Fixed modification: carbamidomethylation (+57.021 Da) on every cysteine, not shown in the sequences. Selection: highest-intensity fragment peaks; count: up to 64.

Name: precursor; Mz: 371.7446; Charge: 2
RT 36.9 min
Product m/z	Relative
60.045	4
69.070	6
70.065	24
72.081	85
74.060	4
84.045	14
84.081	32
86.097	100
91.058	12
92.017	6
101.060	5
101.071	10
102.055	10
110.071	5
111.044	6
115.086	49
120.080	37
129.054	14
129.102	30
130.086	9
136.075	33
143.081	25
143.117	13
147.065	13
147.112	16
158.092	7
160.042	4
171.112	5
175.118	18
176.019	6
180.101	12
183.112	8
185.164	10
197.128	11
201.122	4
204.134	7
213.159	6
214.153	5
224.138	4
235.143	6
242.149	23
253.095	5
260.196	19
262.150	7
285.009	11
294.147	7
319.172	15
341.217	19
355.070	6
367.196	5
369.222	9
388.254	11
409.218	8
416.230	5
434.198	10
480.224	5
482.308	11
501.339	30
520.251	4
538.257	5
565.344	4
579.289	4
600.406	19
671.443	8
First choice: AAVIQIK
Estimated confidence: secure
Elemental formula: C34H63N9O9 | Monoisotopic mass: 741.4749 Da | Error: -0.3 ppm | Cleavages seen: 6 of 6 | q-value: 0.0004 | Precursor neutral mass: 741.475 Da
Explained peaks:
imm. L/I: 86.10
imm. V: 72.08
a2: 115.09
imm. K-NH3: 84.08
y4: 501.34
y1-H2O: 129.10
b2: 143.08
b3: 242.15
y5: 600.41
y2: 260.20
int. VIQ: 341.22
y1: 147.11
imm. Q-NH3: 84.05
int. AV-CO: 143.12
y3: 388.25
int. VI-CO: 185.16
imm. Q: 101.07
y1-NH3: 130.09
y6: 671.44
int. VI: 213.16
int. AV: 171.11
a3: 214.15
b3-H2O: 224.14

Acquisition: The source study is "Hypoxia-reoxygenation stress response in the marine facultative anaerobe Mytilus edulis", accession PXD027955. Sample from Mytilus edulis. Sample conditions: material: digestive gland mitochondria; extract: phosphoprotein enrichment; treatment: normoxic control. For digestion, trypsin was used. Mass spectrometer: Q Exactive.